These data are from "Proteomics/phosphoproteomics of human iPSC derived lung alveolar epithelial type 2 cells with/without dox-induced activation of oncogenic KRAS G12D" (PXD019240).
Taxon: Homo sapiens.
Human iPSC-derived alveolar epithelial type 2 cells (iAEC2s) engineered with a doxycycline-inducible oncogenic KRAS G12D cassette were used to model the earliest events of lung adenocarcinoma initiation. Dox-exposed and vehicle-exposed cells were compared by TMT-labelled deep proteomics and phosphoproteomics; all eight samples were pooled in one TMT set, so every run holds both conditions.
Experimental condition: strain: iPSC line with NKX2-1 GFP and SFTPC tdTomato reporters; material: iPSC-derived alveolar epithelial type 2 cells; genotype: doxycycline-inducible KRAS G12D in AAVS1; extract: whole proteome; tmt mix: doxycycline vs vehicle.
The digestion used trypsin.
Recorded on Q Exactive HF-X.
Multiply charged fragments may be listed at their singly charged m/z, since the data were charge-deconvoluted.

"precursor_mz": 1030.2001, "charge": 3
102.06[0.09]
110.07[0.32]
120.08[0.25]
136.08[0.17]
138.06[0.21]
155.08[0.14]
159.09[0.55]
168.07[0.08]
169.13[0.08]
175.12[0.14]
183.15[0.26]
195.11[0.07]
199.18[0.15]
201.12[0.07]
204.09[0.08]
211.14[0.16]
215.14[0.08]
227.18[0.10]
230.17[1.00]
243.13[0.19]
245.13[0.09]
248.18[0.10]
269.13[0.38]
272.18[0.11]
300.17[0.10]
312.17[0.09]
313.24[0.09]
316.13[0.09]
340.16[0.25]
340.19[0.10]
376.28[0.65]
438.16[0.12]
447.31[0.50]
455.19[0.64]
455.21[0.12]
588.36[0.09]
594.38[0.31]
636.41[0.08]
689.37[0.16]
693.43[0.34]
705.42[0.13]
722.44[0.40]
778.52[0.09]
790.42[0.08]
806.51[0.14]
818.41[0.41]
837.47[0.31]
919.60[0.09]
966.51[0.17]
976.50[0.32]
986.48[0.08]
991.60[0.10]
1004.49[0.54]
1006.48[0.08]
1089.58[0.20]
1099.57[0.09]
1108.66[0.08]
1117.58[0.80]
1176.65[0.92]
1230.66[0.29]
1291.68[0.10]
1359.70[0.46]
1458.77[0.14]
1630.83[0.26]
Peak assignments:
376.28,y1
447.31,y2
594.38,y3
722.44,y4
837.47,y5
966.51,y6
1176.65,y8
1291.68,y9
1630.83,y13
689.37,b4
818.41,b5
1004.49,b6
1117.58,b7
1230.66,b8
1359.70,b9
1458.77,b10
705.42,y4-NH3
986.48,b6-H2O
1099.57,b7-H2O
790.42,a5
976.50,a6
1089.58,a7
155.08,internal PG
183.15,internal PL-CO
199.18,internal LI-CO
211.14,internal PL
215.14,internal IE-CO
227.18,internal LI
243.13,internal IE
269.13,internal PGN
272.18,internal WL-CO
300.17,internal WL
316.13,internal EW
340.16,internal PGNA
340.19,internal PLE
455.19,internal PGNAD
455.21,internal DPLE
588.36,internal TK(+229.16)E
102.06,imm E
120.08,imm F
159.09,imm W
230.17,intact tag
Best candidate: DDTK(+229.16)EWLIEVPGNADPLEDQFAK(+229.16), very strong
Molecular formula: C133[13C]8H216N30[15N]2O45
Monoisotopic mass: 3087.5806 Da
Error: -0.7 ppm
Matched intensity: 82%
Bond coverage: 15 of 22
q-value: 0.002
Protein: Ribosome biogenesis regulatory protein homolog (RRS1, Q15050)
Protein positions: 151-173
Protein's organism: Homo sapiens
Residues the ladder does not order: D1-K4, P11-A14, P16-L17